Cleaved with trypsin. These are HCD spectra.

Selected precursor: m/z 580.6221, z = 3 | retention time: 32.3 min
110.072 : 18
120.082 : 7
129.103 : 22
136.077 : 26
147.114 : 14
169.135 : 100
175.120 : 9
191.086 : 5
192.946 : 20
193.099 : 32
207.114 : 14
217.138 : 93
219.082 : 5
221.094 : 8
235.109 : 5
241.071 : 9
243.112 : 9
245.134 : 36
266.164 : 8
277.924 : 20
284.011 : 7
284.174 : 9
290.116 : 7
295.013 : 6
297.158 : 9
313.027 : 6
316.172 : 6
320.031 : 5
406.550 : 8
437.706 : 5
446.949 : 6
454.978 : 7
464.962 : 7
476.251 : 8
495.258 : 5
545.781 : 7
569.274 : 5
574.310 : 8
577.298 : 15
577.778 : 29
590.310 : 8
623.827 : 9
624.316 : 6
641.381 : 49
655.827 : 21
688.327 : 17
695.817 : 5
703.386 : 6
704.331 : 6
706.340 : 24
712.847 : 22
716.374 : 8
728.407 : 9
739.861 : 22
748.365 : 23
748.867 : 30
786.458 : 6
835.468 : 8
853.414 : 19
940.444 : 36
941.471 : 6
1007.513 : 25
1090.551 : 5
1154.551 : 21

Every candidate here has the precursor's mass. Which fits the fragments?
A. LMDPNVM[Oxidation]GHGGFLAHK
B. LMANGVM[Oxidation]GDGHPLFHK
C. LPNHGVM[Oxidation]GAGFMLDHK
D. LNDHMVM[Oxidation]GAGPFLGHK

Answer: B

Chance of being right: 0.99
Annotation:
147.114  y1+
284.174  y2+
641.381  y5+
835.468  y7+
1007.513  y9+
1154.551  y10+
577.778  y10++
655.827  y12++
712.847  y13++
748.365  y14++
245.134  b2+
316.172  b3+
129.103  y1-H2O+
266.164  y2-H2O+
495.258  y9-H2O++
1090.551  y10-CH4SO+
545.781  y10-CH4SO++
623.827  y12-CH4SO++
704.331  y13-NH3++
569.274  b6-NH3+
217.138  a2+
243.112  ANG internal
110.072  imm. H
120.082  imm. F
748.867  y14++ iso1